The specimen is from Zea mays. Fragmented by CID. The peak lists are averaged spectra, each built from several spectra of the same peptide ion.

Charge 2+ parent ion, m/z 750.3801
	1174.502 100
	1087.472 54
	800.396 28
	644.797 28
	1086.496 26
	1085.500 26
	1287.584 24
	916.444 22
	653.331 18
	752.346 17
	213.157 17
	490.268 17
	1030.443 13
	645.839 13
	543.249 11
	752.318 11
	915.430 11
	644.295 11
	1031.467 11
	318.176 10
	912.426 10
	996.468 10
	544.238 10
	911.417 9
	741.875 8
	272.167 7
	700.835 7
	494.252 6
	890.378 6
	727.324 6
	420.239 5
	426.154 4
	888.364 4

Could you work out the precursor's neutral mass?
1498.746 Da, obtained as 2 × (m/z − 1.00728).

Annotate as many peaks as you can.
272.167 y2, 490.268 y4, 653.331 y5, 800.396 y6, 915.430 y7, 1030.443 y8, 1087.472 y9, 544.238 y9^2, 1174.502 y10, 1287.584 y11, 644.295 y11^2, 700.835 y12^2, 213.157 b2, 426.154 internal DFY

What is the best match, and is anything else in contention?
VLISGN[Deamidated]DFYAFPR [99%]

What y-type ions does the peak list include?
y2, y4, y5, y6, y7, y8, y9, y10, y11 and y12.

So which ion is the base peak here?
m/z 1174.502 corresponds to y10, i.e. the last 10 residues (SGNDFYAFPR), charge 1+.

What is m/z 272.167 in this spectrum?
The peak at m/z 272.167 is the ion y2, which here means the last 2 residues (PR), charge 1+.